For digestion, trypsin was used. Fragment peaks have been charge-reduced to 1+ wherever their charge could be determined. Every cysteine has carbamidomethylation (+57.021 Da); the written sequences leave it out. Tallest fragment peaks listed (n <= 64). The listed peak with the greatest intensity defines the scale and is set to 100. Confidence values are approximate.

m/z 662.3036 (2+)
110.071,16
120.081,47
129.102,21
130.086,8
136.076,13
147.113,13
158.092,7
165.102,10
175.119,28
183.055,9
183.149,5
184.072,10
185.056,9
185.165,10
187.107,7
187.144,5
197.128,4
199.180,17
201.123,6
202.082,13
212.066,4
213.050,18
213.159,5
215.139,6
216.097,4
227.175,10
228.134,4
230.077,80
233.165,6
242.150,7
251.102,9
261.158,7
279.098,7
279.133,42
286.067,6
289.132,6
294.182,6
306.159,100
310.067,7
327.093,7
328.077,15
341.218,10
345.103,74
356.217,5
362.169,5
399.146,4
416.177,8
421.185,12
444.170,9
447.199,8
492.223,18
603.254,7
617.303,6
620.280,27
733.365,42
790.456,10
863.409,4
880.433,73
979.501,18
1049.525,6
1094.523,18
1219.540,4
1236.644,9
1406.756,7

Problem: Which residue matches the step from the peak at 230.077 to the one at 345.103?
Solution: gap=115.026; residue=aspartate (D); residue mass=115.027

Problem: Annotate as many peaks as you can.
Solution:
120.081,imm(F)
158.092,y(1)-17
175.119,y(1)
202.082,a(2)
212.066,b(2)-18
213.050,b(2)-17
230.077,b(2)
233.165,int FL-28
242.150,int LQ
261.158,int FL
289.132,y(2)-17
306.159,y(2)
327.093,b(3)-18
328.077,b(3)-17
345.103,b(3)
362.169,int DVF
416.177,a(4)
421.185,y(3)
444.170,b(4)
492.223,y(4)
603.254,y(5)-17
620.280,y(5)
733.365,y(6)
863.409,y(7)-17
880.433,y(7)
979.501,y(8)
1094.523,y(9)

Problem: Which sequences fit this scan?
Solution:
#1 NDDVFLQADMR (confidence 0.99)

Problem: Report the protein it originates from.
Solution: PAN2-PAN3 deadenylation complex subunit PAN3 (LOC118277554, A0A2H1V790, Spodoptera frugiperda), residues 194 to 204.